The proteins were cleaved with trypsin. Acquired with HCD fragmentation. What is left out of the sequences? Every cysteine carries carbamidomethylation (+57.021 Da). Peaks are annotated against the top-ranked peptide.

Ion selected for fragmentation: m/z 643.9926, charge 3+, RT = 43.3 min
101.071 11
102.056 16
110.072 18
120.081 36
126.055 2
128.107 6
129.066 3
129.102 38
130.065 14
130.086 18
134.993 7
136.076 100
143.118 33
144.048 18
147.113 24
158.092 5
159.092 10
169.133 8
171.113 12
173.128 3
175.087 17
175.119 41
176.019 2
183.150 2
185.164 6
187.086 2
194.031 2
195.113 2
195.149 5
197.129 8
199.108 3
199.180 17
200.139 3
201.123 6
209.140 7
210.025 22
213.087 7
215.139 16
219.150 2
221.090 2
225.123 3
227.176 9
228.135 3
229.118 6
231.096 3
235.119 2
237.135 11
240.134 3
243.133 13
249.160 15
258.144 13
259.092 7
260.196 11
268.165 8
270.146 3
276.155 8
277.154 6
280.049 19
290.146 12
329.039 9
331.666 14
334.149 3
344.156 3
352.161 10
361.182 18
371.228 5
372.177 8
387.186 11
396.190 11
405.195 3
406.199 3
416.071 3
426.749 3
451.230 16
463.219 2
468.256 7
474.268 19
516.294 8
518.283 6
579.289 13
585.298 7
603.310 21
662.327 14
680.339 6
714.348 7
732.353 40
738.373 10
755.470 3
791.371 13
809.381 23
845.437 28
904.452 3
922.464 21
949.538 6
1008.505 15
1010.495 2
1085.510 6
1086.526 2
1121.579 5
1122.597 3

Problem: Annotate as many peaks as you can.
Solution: 175.119 y1 +R, 290.146 y2 +D, 361.182 y3 +A, 474.268 y4 +I, 603.310 y5 +E, 732.353 y6 +E, 845.437 y7 +L, 1008.505 y8 +Y, 1121.579 y9 +L, 237.135 b2 +HV, 352.161 b3 +D, 451.230 b4 +V, 579.289 b5 +Q, 680.339 b6 +T, 809.381 b7 +E, 405.195 b7(2+), 922.464 b8 +L, 158.092 y1-NH3, 344.156 y3-NH3, 585.298 y5-H2O, 714.348 y6-H2O, 334.149 b3-H2O, 662.327 b6-H2O, 331.666 b6-H2O(2+), 791.371 b7-H2O, 396.190 b7-H2O(2+), 904.452 b8-H2O, 209.140 a2, 200.139 int(VQ-CO), 213.087 int(TE-H2O), 215.139 int(EL-CO), 225.123 int(EL-H2O), 228.135 int(VQ), 231.096 int(TE), 243.133 int(EL), 249.160 int(LY-CO), 259.092 int(EE), 277.154 int(LY), 372.177 int(LEE), 406.199 int(ELY), 101.071 immonium Q, 102.056 immonium E, 110.072 immonium H, 136.076 immonium Y

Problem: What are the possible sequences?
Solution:
  HVDVQTELYLEEIADR (confidence 99%)